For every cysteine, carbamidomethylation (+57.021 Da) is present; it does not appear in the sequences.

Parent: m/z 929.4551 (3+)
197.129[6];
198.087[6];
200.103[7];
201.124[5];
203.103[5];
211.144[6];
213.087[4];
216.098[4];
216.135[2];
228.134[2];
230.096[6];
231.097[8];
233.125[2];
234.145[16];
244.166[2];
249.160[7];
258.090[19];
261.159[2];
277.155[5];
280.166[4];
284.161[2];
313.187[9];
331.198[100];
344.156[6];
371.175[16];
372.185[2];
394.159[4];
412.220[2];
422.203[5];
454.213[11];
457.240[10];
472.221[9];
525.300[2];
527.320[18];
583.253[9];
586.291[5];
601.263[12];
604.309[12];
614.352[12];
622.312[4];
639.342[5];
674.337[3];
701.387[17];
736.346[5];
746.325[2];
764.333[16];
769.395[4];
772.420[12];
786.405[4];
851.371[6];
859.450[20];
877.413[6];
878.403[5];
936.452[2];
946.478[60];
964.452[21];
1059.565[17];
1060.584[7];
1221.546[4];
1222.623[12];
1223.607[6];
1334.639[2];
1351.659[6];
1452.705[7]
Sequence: GSAQLFCSIPCITEYISSASSPVPSK - near certain
Explained intensity: 86%
Backbone bonds with an ion: 20 of 25
From protein: Zinc finger MYM-type protein 1 (ZMYM1, Q5SVZ6)
Precursor neutral mass: 2785.343 Da
Fragment assignments:
197.129[6] internal PV;
198.087[6] b3-H2O;
200.103[7] internal AQ;
201.124[5] internal SI;
203.103[5] internal TE-CO;
211.144[6] internal IP;
213.087[4] internal TE-H2O;
216.098[4] b3;
216.135[2] y2-H2O;
228.134[2] n/a;
230.096[6] internal PC-CO;
231.097[8] internal TE;
233.125[2] n/a;
234.145[16] y2;
244.166[2] n/a;
249.160[7] internal YI-CO;
258.090[19] internal PC;
261.159[2] internal LF;
277.155[5] internal YI;
280.166[4] n/a;
284.161[2] internal SPV;
313.187[9] y3-H2O;
331.198[100] y3;
344.156[6] b4;
371.175[16] internal IPC;
372.185[2] n/a;
394.159[4] internal TEY;
412.220[2] n/a;
422.203[5] n/a;
454.213[11] n/a;
457.240[10] b5;
472.221[9] internal PCIT;
525.300[2] n/a;
527.320[18] y5;
583.253[9] n/a;
586.291[5] b6-H2O;
601.263[12] internal PCITE;
604.309[12] b6;
614.352[12] y6;
622.312[4] n/a;
639.342[5] n/a;
674.337[3] n/a;
701.387[17] y7;
736.346[5] a7;
746.325[2] b7-H2O;
764.333[16] b7;
769.395[4] n/a;
772.420[12] y8;
786.405[4] n/a;
851.371[6] b8;
859.450[20] y9;
877.413[6] n/a;
878.403[5] n/a;
936.452[2] n/a;
946.478[60] y10;
964.452[21] b9;
1059.565[17] y11;
1060.584[7] n/a;
1221.546[4] b11;
1222.623[12] y12;
1223.607[6] n/a;
1334.639[2] b12;
1351.659[6] y13;
1452.705[7] y14

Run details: Organism(s): Homo sapiens. Sample conditions: material: cell line; strain: OVCAR3. Digestion protease: trypsin. The method of fragmentation was HCD.